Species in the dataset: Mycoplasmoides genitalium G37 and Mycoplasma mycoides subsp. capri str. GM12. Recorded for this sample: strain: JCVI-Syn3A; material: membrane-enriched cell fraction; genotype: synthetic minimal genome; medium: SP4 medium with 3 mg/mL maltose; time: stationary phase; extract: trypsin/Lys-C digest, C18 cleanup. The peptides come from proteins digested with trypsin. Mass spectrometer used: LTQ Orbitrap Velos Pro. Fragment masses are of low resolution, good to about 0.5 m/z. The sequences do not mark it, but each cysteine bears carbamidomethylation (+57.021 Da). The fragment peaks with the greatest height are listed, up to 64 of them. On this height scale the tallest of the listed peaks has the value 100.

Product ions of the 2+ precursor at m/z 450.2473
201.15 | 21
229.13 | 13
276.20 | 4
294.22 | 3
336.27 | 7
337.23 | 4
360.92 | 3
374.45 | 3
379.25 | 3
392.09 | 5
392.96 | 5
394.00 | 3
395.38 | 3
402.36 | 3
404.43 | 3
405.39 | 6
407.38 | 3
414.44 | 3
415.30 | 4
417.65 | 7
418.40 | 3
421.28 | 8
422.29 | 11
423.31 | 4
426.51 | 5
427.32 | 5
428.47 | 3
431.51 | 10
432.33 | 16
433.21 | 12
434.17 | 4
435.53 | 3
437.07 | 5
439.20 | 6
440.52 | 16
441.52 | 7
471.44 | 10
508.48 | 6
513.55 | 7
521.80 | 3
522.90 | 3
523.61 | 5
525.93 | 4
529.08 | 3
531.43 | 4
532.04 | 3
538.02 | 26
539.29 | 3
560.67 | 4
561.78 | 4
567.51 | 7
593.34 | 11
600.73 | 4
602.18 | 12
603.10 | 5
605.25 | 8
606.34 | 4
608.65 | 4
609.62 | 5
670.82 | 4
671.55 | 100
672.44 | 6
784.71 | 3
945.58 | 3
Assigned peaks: [(201.15, "a2"), (229.13, "b2"), (294.22, "y2"), (395.38, "y3"), (508.48, "y4"), (671.55, "y5"), (672.44, "y5 iso1"), (784.71, "y6")]
Possible sequences:
- DIYLTFK, 0.95
Modifications: none
Elemental formula: C44H66N8O12
Calculated mass: 898.4800 Da
Mass error: +0.0 ppm
Backbone bonds with an ion: 5 of 6
From protein: Chaperone protein DnaJ (dnaJ, Q6MT07)
Measured neutral mass: 898.480 Da
Stretches of unproven order: F6-K7